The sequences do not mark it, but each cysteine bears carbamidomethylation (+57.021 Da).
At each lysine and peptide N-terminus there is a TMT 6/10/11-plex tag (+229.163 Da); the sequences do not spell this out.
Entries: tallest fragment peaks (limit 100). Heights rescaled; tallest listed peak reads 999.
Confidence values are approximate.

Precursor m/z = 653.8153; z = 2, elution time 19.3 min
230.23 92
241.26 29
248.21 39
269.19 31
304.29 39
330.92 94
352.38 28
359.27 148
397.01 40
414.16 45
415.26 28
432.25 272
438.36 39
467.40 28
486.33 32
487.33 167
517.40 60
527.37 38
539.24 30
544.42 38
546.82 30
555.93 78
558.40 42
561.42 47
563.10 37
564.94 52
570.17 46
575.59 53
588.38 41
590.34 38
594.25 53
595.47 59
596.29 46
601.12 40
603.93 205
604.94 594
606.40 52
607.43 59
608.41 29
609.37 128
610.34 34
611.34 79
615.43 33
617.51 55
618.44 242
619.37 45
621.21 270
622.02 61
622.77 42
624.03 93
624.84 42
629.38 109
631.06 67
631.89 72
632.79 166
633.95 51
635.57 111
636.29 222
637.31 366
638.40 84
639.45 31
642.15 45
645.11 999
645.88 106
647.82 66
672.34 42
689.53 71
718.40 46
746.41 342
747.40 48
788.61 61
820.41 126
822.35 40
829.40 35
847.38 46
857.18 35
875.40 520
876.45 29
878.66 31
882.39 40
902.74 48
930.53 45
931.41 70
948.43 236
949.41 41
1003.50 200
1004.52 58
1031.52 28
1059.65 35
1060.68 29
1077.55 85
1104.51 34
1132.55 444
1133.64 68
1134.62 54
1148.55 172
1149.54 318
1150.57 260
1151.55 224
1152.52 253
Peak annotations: 304.29 -> y2 | 359.27 -> b1 | 432.25 -> y3 | 487.33 -> b2 | 590.34 -> a3 | 618.44 -> b3 | 619.37 -> b3 isotope | 645.11 -> p-H2O²⁺ | 672.34 -> y5-NH3 | 718.40 -> a4 | 746.41 -> b4 | 747.40 -> b4 isotope | 820.41 -> y6 | 875.40 -> b5 | 876.45 -> b5 isotope | 930.53 -> y7-H2O | 931.41 -> y7-NH3 | 948.43 -> y7 | 949.41 -> y7 isotope | 1003.50 -> b6 | 1004.52 -> b6 isotope | 1104.51 -> a7 | 1132.55 -> b7 | 1133.64 -> b7 isotope
Top hit: EQMQEQER
Confidence: 0.99
Elemental formula: C49[13C]4H88N15[15N]O20S; Monoisotopic mass: 1305.6186 Da; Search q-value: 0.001; Source protein: Microphthalmia-associated transcription factor (MITF, O75030); Protein positions: 66-73; Protein's organism: Homo sapiens; Stretches of unproven order: none

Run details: Species: Homo sapiens. Enzymatic digestion was performed using trypsin. Acquisition details: instrument Orbitrap Fusion Lumos, fragmentation CID. Fragment m/z values are accurate only to about 0.5.